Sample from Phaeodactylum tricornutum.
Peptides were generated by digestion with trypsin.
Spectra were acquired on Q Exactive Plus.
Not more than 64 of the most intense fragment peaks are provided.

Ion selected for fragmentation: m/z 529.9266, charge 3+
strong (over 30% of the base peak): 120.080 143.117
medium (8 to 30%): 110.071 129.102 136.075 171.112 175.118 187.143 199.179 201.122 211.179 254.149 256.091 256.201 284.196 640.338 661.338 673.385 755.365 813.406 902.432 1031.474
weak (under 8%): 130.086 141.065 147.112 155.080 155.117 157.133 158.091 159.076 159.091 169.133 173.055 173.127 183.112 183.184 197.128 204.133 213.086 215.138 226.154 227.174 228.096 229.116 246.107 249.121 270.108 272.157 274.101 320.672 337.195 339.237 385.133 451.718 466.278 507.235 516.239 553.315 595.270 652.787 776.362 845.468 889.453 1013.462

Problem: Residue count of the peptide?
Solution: 13 residues long.

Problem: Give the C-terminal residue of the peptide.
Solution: R, arginine.

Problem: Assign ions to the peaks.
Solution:
175.118	y(1)+ +R
466.278	y(3)+ +YK
640.338	y(5)+ +SS
320.672	y(5)++
755.365	y(6)+ +D
902.432	y(7)+ +F
451.718	y(7)++
1031.474	y(8)+ +E
516.239	y(8)++
595.270	y(10)++ +GT
652.787	y(11)++ +D
171.112	b(1)+ +(cam)-L
284.196	b(2)+ +I
158.091	y(1)-NH3+
1013.462	y(8)-H2O+
507.235	y(8)-H2O++
143.117	a(1)+
256.201	a(2)+
141.065	internal GT-H2O
159.076	internal GT
173.055	internal DG
201.122	internal ID-CO
229.116	internal ID
256.091	internal DGT-H2O
274.101	internal DGT
120.080	Imm-F
136.075	Imm-Y

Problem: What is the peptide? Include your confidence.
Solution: (cam)-LIDGTEFDSSYKR
P(correct): 85%
Runners-up: none of these (confidence 15%)

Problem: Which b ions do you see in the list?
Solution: b1 and b2.

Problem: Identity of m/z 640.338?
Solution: You are looking at y(5)+ at m/z 640.338, which corresponds to the last 5 residues (SSYKR), charge 1+.

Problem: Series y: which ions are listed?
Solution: y1, y3, y5, y6, y7, y8, y10 and y11.

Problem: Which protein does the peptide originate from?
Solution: peptidylprolyl isomerase (PTTT1_LOCUS2997, A0A8J9X2Q7), residues 51 to 63.